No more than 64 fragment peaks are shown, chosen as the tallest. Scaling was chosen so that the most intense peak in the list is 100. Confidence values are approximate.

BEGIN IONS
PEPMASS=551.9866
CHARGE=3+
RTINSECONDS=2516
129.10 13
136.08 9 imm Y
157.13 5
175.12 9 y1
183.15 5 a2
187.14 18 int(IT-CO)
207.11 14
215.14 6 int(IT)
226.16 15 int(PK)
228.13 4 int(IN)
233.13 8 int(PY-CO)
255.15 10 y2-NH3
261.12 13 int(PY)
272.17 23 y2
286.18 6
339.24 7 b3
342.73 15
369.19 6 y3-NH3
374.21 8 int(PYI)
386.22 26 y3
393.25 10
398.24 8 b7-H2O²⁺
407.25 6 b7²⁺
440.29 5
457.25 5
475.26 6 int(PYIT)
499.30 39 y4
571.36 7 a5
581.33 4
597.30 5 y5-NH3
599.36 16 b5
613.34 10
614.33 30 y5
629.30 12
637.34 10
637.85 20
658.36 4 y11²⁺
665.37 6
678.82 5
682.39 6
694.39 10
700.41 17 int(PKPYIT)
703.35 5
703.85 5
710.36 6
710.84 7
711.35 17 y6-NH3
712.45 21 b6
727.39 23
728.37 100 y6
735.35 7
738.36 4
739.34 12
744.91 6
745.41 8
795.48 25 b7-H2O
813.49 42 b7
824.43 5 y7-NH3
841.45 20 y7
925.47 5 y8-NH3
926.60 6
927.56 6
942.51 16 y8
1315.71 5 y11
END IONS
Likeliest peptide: LPKPYITINN[+0.9840]LNPR (highly likely, 95%)
Elemental formula: C76H124N20O21
Calculated monoisotopic mass: 1652.9250 Da
Intensity explained: 69%
Precursor neutral mass: 1652.938 Da
Order not shown by the fragments: L1-K3, P4-Y5

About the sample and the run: Sample origin: Homo sapiens. Protease used: trypsin. Fragmentation: HCD.